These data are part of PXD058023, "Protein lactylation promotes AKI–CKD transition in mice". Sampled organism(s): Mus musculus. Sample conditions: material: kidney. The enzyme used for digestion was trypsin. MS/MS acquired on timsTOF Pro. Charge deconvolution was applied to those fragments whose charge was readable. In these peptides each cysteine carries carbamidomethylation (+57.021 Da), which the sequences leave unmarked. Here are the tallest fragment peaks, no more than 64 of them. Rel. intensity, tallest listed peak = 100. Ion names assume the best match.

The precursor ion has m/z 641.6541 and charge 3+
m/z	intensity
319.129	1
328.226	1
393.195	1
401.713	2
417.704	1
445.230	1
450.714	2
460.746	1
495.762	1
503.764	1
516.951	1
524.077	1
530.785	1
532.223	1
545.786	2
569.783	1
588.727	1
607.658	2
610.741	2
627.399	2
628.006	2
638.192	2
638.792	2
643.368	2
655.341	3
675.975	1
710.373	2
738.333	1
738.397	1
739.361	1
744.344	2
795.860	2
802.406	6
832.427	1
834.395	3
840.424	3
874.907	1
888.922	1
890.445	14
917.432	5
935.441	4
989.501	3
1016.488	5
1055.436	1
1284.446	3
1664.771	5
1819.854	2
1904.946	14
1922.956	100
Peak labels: y(5)+ 655.341, y(6)+ +F 802.406, y(6)++ 401.713, y(7)++ +S 445.230, y(13)++ 840.424, b(6)+ 834.395, b(6)++ 417.704, b(7)+ +T 935.441, b(14)++ 888.922, y(6)-NH3++ 393.195, b(7)-H2O+ 917.432, b(8)-H2O+ 1016.488, p+ 1922.956
ID: DKFDNK(hib)TVSFEEHIK 0.85 or anything else 0.15
Chemical formula: C86H131N21O29 | Theoretical neutral mass: 1921.9422 Da | Precursor mass error: -0.9 ppm | Residues the ladder does not order: D1-K2, F3-K6, E11-I14